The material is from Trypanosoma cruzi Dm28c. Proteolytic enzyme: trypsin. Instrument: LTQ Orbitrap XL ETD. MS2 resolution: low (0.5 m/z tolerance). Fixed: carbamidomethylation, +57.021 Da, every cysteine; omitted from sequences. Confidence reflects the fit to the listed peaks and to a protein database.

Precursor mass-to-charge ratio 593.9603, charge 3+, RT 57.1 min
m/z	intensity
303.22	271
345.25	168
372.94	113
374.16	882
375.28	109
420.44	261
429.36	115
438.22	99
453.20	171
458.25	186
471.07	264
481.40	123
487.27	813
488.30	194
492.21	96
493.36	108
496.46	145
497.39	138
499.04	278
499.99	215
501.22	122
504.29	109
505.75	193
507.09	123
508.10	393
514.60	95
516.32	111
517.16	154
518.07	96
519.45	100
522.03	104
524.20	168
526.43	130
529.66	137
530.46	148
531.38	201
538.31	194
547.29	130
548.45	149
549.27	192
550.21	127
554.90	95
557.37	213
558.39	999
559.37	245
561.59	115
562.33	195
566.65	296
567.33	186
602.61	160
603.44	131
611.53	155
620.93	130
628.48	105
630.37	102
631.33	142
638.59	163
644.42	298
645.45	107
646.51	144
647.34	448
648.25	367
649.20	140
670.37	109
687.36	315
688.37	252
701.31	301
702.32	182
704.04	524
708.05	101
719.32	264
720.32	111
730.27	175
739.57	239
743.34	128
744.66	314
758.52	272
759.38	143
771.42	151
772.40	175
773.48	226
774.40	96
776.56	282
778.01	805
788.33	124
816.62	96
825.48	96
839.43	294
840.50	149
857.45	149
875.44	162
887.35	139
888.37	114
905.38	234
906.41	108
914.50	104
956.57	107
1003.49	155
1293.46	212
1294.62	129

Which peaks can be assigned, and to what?
303.22 (y2), 374.16 (y3), 487.27 (y4), 558.39 (y5), 687.36 (y6), 788.33 (y7), 875.44 (y8), 438.22 (y8++), 531.38 (y9++), 776.56 (y14++), 719.32 (b7), 905.38 (b8), 453.20 (b8++), 547.29 (b10++), 1293.46 (b12), 647.34 (b12++), 704.04 (b13++), 739.57 (b14++), 670.37 (y6-NH3), 771.42 (y7-NH3), 701.31 (b7-H2O), 375.28 (y3 M+1), 488.30 (y4 M+1), 559.37 (y5 M+1), 720.32 (b7 M+1), 906.41 (b8 M+1), 1294.62 (b12 M+1)

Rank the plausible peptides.
- LDTGNFAWSTEAIAQR - 99%